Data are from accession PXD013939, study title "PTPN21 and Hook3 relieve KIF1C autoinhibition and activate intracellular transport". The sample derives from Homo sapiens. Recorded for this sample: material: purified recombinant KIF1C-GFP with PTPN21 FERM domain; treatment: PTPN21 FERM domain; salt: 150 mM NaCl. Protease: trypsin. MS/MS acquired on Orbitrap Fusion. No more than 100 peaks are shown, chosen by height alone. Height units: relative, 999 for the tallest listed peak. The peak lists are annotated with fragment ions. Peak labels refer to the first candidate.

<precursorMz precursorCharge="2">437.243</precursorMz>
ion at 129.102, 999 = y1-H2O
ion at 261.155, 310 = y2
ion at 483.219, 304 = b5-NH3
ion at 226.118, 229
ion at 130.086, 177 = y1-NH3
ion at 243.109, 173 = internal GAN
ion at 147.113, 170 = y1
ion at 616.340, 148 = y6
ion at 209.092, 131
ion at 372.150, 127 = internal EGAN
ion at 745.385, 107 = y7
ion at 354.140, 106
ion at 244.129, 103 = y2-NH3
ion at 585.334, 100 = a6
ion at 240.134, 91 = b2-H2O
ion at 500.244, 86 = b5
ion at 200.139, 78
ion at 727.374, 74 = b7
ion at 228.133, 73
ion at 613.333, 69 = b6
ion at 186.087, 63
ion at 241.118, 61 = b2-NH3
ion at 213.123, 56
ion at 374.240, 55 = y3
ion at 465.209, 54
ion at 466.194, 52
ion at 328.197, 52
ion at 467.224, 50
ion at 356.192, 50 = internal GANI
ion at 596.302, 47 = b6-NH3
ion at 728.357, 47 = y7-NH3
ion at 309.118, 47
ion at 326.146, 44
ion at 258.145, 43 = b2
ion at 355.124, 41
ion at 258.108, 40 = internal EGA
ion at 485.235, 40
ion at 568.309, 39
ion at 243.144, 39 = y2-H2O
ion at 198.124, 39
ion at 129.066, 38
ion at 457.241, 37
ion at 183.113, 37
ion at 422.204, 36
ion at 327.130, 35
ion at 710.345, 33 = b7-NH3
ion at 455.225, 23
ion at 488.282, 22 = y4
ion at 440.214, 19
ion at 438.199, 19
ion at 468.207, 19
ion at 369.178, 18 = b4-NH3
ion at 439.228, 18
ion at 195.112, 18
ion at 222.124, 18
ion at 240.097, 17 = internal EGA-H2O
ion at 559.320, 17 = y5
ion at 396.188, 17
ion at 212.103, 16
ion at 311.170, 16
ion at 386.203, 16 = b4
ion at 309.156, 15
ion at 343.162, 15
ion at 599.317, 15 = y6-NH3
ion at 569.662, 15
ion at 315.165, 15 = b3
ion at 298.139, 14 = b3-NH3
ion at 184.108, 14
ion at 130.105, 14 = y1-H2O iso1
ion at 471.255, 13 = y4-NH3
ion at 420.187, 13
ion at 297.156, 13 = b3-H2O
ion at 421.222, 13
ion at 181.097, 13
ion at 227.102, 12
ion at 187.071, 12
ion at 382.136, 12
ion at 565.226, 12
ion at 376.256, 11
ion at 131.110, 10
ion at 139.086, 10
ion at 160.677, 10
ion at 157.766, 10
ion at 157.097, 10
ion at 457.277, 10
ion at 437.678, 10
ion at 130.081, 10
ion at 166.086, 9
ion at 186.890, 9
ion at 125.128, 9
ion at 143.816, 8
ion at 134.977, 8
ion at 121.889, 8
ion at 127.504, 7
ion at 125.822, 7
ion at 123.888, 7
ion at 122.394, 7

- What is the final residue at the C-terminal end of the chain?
  It is lysine (K).

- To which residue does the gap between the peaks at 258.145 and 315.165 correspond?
  gap=57.020; residue=glycine (G); residue mass=57.021

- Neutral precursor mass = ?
  872.471 Da = 2 × (m/z − 1.00728).

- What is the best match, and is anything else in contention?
  KEGANINK [very high, 99%]

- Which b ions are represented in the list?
  b2, b3, b4, b5, b6 and b7.

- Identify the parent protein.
  Kinesin-like protein KIF1C (KIF1C, O43896), residues 266 to 273 (not unique: other genes encoding it, 2).

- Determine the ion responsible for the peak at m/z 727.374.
  At m/z 727.374: b7, corresponding to the first 7 residues (KEGANIN), charge 1+.

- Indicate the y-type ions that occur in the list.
  y1, y2, y3, y4, y5, y6 and y7.